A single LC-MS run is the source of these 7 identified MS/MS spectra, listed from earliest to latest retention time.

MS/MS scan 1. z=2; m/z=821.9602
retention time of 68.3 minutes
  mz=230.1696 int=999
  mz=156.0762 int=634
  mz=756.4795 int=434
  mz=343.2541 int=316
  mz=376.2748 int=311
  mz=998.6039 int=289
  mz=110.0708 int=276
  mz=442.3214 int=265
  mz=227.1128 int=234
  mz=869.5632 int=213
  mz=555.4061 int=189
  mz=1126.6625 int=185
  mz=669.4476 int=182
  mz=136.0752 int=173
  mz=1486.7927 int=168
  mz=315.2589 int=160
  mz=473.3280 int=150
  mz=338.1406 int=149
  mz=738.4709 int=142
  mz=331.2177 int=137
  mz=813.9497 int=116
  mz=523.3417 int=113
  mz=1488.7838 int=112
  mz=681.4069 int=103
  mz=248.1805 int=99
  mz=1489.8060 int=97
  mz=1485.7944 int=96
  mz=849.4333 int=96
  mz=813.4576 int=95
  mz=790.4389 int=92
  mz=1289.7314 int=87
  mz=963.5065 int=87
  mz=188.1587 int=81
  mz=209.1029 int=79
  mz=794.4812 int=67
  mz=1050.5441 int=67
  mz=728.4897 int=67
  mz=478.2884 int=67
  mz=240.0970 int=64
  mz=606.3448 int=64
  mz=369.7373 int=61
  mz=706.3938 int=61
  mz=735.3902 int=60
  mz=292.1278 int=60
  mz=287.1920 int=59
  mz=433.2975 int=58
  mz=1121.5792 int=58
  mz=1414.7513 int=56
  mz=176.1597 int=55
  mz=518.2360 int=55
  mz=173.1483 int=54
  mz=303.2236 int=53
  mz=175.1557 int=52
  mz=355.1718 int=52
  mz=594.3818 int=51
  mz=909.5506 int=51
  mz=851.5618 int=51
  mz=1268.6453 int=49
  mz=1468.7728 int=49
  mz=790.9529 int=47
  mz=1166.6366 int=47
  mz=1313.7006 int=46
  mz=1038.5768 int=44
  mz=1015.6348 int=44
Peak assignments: intact tag (230.1696) | y1 (376.2748) | b1 (331.2177) | y2 (523.3417) | y4 (681.4069) | b5 (849.4333) | prec-17^2+ (813.4576) | b2 (478.2884) | b3 (606.3448) | b4 (735.3902) | a1 (303.2236) | y3 (594.3818)
Candidate: [TMT6plex]-TFQENLSAFK[TMT6plex]
Chance of being right: 90%
Chemical formula: C70[13C]8H121N15[15N]2O21
Share of listed intensity explained: 25%
Bonds covered: 9 of 9
Neutral mass: 1641.906 Da

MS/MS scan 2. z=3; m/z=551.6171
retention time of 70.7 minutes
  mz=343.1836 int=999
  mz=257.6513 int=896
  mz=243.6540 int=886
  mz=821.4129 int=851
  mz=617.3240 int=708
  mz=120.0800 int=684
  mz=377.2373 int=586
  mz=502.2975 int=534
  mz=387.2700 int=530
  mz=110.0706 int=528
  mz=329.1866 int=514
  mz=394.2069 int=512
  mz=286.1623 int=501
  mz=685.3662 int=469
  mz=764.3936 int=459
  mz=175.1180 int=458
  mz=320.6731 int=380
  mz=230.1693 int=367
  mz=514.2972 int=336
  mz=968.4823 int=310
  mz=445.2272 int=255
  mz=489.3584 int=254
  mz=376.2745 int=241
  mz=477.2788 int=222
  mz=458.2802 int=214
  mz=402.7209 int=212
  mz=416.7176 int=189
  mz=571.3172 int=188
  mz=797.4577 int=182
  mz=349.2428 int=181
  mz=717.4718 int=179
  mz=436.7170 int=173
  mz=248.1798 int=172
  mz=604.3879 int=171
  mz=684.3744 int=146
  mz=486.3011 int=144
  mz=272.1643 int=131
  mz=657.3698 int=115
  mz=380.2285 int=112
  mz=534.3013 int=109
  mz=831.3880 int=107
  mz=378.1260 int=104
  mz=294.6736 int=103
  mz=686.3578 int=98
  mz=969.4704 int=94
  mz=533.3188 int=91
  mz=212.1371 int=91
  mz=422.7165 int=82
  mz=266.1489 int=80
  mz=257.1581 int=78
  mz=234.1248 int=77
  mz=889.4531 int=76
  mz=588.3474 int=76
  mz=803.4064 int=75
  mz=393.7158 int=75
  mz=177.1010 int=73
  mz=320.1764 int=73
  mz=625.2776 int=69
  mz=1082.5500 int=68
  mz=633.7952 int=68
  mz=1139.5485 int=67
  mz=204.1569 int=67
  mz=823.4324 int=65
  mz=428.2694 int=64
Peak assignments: b4^2+ (343.1836) | b2^2+ (257.6513) | y7 (821.4129) | y5 (617.3240) | immonium F (120.0800) | b1 (377.2373) | y4 (502.2975) | y3 (387.2700) | immonium H (110.0706) | b3^2+ (286.1623) | b4 (685.3662) | y6 (764.3936) | y1 (175.1180) | intact tag (230.1693) | b2 (514.2972) | y8 (968.4823) | b6^2+ (445.2272) | b5^2+ (416.7176) | b3 (571.3172) | a1 (349.2428) | b6-17^2+ (436.7170) | a2 (486.3011) | a4 (657.3698) | internal FDD (378.1260) | y2-17 (257.1581) | b6 (889.4531) | y7-18 (803.4064) | b9-17^2+ (625.2776) | b9^2+ (633.7952) | y10 (1139.5485)
Candidate: [TMT6plex]-FHGNFGFDDLVR
Chance of being right: 99%
Chemical formula: C74[13C]4H110N19[15N]O20
Share of listed intensity explained: 65%
Bonds covered: 10 of 11
Protein match: HCLS1-associated protein X-1 (Hax1, O35387)
Taxon: Mus musculus
Neutral mass: 1651.829 Da

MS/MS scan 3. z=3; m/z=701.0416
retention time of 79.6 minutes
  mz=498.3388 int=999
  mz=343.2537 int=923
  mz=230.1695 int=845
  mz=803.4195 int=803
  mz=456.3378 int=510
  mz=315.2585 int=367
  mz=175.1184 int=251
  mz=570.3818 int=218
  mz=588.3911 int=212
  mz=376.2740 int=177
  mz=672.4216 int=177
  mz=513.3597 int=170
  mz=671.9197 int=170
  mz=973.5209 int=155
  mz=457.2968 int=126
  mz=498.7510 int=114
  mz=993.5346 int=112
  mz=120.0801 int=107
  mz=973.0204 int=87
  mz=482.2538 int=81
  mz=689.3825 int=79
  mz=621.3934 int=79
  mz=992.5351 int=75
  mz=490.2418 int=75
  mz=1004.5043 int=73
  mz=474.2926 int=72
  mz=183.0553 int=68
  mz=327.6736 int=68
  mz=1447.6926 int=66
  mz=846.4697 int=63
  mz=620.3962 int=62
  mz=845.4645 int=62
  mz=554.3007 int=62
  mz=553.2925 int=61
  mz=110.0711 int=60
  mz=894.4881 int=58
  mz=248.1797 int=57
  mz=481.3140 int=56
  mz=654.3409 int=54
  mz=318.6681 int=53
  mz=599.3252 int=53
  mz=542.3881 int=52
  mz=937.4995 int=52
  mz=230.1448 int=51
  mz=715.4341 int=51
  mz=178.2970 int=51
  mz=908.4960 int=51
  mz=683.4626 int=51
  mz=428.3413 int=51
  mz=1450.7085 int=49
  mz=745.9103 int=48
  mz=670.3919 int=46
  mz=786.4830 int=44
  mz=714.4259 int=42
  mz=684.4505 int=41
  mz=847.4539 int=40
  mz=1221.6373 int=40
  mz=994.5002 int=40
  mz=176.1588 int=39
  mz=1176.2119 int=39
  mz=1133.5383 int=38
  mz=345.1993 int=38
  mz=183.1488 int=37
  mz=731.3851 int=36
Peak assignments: intact tag (230.1695) | y1 (175.1184) | b7^2+ (498.7510) | immonium F (120.0801) | b2 (482.2538) | y8 (992.5351) | b7-17^2+ (490.2418) | b4^2+ (327.6736) | y7 iso1 (846.4697) | y7 (845.4645) | b3 (553.2925) | immonium H (110.0711) | b4 (654.3409) | b4-18^2+ (318.6681) | y6 (714.4259) | b1 (345.1993)
Candidate: [TMT6plex]-DHATLNDIFMNNVIVR
Chance of being right: 90%
Chemical formula: C89[13C]4H150N25[15N]O27S
Share of listed intensity explained: 23%
Bonds covered: 9 of 15
Neutral mass: 2100.103 Da

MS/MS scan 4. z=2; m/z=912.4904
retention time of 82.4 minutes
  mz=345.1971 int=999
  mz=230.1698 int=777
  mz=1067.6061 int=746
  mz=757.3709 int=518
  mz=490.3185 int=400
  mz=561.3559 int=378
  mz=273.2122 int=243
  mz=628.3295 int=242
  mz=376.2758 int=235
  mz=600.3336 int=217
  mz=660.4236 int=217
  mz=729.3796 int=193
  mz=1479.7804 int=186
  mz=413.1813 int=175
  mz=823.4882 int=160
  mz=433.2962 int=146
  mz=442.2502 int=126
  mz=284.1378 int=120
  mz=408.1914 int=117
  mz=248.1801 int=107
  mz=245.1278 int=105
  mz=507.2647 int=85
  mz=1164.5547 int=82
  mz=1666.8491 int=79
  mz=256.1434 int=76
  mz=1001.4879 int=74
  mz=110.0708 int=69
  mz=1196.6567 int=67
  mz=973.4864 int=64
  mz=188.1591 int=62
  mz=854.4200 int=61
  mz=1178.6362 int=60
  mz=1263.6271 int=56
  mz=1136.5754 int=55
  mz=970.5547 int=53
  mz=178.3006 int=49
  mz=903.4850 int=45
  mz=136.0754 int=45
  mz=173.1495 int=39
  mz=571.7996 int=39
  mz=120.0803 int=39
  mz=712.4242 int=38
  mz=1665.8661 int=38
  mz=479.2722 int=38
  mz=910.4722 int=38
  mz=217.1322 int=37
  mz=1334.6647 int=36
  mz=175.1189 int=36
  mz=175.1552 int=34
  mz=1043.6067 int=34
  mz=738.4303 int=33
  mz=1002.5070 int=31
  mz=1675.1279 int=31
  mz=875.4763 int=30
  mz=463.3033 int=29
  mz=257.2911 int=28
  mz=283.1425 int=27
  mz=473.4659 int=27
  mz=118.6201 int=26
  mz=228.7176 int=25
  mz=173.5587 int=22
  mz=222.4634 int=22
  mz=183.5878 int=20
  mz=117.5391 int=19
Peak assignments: b1 (345.1971) | intact tag (230.1698) | y8 (1067.6061) | b4 (757.3709) | y3 (490.3185) | y4 (561.3559) | b3 (628.3295) | y1 (376.2758) | a3 (600.3336) | y5 (660.4236) | a4 (729.3796) | y11 (1479.7804) | internal PWE (413.1813) | y6 (823.4882) | y2 (433.2962) | b2 (442.2502) | internal PW (284.1378) | internal PFY (408.1914) | internal PF (245.1278) | b7 (1164.5547) | internal PW-28 (256.1434) | b6 (1001.4879) | y9 (1196.6567) | b5 (854.4200) | y9-18 (1178.6362) | b8 (1263.6271) | y7 (970.5547) | prec-18^2+ (903.4850) | immonium Y (136.0754) | immonium F (120.0803) | internal PF-28 (217.1322) | b9 (1334.6647)
Candidate: [TMT6plex]-DPWEPFYVAGGK[TMT6plex]
Chance of being right: 99%
Chemical formula: C82[13C]8H128N16[15N]2O22
Share of listed intensity explained: 82%
Bonds covered: 11 of 11
Neutral mass: 1822.966 Da

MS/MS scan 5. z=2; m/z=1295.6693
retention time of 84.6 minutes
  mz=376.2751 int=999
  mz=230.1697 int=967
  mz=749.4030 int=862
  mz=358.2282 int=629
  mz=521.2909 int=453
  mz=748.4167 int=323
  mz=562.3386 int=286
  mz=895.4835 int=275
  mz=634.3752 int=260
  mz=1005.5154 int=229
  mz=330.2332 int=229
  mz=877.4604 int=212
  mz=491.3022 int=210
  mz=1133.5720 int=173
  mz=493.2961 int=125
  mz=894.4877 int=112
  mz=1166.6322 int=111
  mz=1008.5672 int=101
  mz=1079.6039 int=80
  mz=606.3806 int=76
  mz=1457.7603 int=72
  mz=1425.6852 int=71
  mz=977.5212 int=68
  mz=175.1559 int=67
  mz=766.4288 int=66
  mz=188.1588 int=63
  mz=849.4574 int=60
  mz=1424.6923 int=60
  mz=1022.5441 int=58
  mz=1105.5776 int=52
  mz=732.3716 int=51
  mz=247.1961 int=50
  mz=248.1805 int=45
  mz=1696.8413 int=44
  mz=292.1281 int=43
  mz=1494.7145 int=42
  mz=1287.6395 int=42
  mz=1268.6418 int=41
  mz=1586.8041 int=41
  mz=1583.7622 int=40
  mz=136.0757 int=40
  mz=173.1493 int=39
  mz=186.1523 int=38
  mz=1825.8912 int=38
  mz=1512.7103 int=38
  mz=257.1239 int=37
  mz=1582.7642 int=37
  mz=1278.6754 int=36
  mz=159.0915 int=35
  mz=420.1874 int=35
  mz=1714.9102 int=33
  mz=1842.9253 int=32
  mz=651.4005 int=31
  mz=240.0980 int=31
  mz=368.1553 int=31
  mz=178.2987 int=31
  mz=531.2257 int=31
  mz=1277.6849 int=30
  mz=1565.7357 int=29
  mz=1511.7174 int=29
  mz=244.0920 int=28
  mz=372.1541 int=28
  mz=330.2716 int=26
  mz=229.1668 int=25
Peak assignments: y1 (376.2751) | intact tag (230.1697) | b4 (749.4030) | b1 (358.2282) | b2 (521.2909) | y4 (748.4167) | y3 (562.3386) | y5 (895.4835) | b3 (634.3752) | b6 (1005.5154) | a1 (330.2332) | b5 (877.4604) | y2 (491.3022) | b7 (1133.5720) | a2 (493.2961) | y8 (1166.6322) | y6 (1008.5672) | y7 (1079.6039) | a3 (606.3806) | y10 (1457.7603) | b9 iso1 (1425.6852) | a6 (977.5212) | b9 (1424.6923) | a7 (1105.5776) | b4-17 (732.3716) | y12-17 (1696.8413) | internal QY (292.1281) | b10-17 (1494.7145) | b11 iso1 (1583.7622) | immonium Y (136.0757) | b13-17 (1825.8912) | b10 iso1 (1512.7103) | internal QQ (257.1239) | b11 (1582.7642) | immonium W (159.0915) | internal QQY (420.1874) | b13 (1842.9253) | b11-17 (1565.7357) | b10 (1511.7174) | internal DQ (244.0920)
Candidate: [TMT6plex]-QYLDQQQYQSALFWADK[TMT6plex]
Chance of being right: 99%
Chemical formula: C114[13C]8H178N26[15N]2O34
Share of listed intensity explained: 88%
Bonds covered: 15 of 16
Neutral mass: 2589.324 Da

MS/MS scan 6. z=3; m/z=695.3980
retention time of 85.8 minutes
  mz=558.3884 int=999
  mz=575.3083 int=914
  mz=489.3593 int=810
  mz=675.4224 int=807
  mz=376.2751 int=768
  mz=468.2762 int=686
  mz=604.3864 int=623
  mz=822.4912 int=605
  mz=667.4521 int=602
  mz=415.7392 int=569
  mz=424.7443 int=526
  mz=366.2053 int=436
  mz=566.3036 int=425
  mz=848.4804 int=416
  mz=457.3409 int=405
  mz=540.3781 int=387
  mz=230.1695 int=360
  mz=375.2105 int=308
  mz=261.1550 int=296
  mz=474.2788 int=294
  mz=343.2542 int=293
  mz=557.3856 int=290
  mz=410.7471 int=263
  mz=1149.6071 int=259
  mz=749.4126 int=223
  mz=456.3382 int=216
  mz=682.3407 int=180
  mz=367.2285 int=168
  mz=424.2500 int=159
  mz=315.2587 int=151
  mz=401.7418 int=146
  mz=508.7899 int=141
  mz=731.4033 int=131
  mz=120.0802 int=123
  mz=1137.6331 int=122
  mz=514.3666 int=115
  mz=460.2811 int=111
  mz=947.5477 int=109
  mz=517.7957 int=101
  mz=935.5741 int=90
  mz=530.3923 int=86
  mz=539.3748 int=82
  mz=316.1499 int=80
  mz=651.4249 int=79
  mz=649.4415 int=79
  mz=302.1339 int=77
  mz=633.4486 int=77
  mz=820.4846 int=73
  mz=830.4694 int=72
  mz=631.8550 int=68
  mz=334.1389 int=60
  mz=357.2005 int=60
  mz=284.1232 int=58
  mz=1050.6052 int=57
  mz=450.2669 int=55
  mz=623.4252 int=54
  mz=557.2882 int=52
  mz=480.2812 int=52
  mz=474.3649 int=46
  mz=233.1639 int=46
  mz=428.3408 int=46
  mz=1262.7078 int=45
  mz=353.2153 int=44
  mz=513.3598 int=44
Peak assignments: b9^2+ (575.3083) | y2 (489.3593) | y4 (675.4224) | y1 (376.2751) | b2 (468.2762) | y3 (604.3864) | y5 (822.4912) | b6-18^2+ (415.7392) | b6^2+ (424.7443) | b5-18^2+ (366.2053) | b9-18^2+ (566.3036) | b6 (848.4804) | intact tag (230.1695) | b5^2+ (375.2105) | b7^2+ (474.2788) | b9 (1149.6071) | b5 (749.4126) | b1 (367.2285) | b8-18^2+ (508.7899) | b5-18 (731.4033) | immonium F (120.0802) | y8 (1137.6331) | b7 (947.5477) | b8^2+ (517.7957) | y6 (935.5741) | internal SDL (316.1499) | internal VSD (302.1339) | a6 (820.4846) | b6-18 (830.4694) | b10^2+ (631.8550) | internal FAD (334.1389) | internal VSD-18 (284.1232) | y7 (1050.6052) | b2-18 (450.2669) | internal PPSVV (480.2812)
Candidate: [TMT6plex]-HTPPSVVSDLFADIK[TMT6plex]
Chance of being right: 99%
Chemical formula: C90[13C]8H156N20[15N]2O27
Share of listed intensity explained: 66%
Bonds covered: 12 of 14
Protein match: Nesprin-2 (Syne2, Q6ZWQ0)
Taxon: Mus musculus
Neutral mass: 2083.172 Da

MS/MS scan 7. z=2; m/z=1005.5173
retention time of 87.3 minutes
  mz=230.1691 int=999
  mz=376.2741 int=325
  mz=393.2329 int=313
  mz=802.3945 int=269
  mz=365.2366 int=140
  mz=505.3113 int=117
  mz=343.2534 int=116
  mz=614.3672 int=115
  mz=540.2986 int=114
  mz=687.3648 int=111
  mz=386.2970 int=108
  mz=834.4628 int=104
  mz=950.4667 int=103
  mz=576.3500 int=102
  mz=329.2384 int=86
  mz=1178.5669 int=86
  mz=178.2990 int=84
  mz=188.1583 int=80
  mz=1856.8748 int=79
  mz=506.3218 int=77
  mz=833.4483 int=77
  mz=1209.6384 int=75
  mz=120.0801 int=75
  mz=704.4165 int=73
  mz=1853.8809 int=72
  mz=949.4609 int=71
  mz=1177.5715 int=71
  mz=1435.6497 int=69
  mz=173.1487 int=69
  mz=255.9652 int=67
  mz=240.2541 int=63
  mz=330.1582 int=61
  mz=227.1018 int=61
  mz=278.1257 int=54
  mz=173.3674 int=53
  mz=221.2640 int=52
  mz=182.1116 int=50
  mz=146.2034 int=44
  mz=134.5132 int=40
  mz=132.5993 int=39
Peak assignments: intact tag (230.1691) | y1 (376.2741) | b1 (393.2329) | b4 (802.3945) | a1 (365.2366) | y2 (505.3113) | b2 (540.2986) | b3 (687.3648) | y3 (576.3500) | b7 iso1 (1178.5669) | y5 (833.4483) | immonium F (120.0801) | y4 (704.4165) | b5 (949.4609) | b7 (1177.5715)
Candidate: [TMT6plex]-YFFDFLDEQAEK[TMT6plex]
Chance of being right: 99%
Chemical formula: C90[13C]8H138N16[15N]2O27
Share of listed intensity explained: 62%
Bonds covered: 10 of 11
Neutral mass: 2009.020 Da

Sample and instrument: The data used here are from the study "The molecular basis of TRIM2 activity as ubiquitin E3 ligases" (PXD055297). The study's record names Homo sapiens and Mus musculus. Sample details: method: TMT isobaric labelling, high pH reversed-phase fractionation, nanoLC-MS/MS DDA; fraction: fraction 3. Cleavage enzyme: trypsin. Ions fragmented via HCD.